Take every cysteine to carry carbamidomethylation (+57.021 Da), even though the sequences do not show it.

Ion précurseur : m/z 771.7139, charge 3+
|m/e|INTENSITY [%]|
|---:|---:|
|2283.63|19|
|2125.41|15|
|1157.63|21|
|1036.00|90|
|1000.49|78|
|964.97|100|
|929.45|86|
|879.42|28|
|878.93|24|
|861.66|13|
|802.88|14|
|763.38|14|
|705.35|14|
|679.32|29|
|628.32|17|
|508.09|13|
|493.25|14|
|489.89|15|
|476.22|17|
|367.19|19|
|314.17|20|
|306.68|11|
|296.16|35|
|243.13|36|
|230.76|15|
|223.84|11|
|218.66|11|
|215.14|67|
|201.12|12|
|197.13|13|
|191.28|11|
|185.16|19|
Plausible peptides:
#1 ELAAATSNFRPESFIGEGGFGR, 0.90
Mods: none
Elemental formula: C102H153N29O33
Monoisotopic mass: 2312.1186 Da
Matched intensity: 64%
Backbone bonds with an ion: 6 of 21
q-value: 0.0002
Observed mass: 2312.120 Da
Fragment assignments: a2+ (215.14); b2+ (243.13); b3-H2O+ (296.16); b3+ (314.17); b4-H2O+ (367.19); y5+ (493.25); y7+ (679.32); y17++ (929.45); y18++ (964.97); y19++ (1000.49); y20++ (1036.00)

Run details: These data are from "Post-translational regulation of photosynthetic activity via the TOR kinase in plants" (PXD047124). The sample derives from Nicotiana benthamiana. The sample: material: leaf; treatment: biotin labelling; extract: streptavidin enrichment of biotinylated proteins. Proteins were proteolysed with trypsin. Spectra from Q Exactive, fragmentation method HCD.